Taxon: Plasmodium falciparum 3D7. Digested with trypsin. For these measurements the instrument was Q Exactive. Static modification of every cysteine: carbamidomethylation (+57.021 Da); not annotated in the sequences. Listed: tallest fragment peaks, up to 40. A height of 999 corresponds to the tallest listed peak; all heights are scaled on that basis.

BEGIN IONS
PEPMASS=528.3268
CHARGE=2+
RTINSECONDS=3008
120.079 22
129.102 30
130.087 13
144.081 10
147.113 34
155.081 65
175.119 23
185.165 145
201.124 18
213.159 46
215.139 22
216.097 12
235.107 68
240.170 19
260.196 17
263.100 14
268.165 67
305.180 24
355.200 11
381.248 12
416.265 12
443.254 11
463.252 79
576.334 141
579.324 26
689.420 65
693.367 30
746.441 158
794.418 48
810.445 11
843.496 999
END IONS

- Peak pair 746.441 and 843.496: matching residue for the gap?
  The interval measures 97.055 and matches proline (P), residue mass 97.053.

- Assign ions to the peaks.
  y1 +K: 147.113
y3 +TG: 305.180
y5 +SA: 463.252
y6 +L: 576.334
y7 +I: 689.420
y8 +G: 746.441
y9 +P: 843.496
b2 +VI: 213.159
y1-H2O: 129.102
y1-NH3: 130.087
a2: 185.165
internal PG: 155.081
internal LS: 201.124
internal IPG: 268.165
internal IPGI: 381.248

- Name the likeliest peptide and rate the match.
  VIPGILSATGK (99%)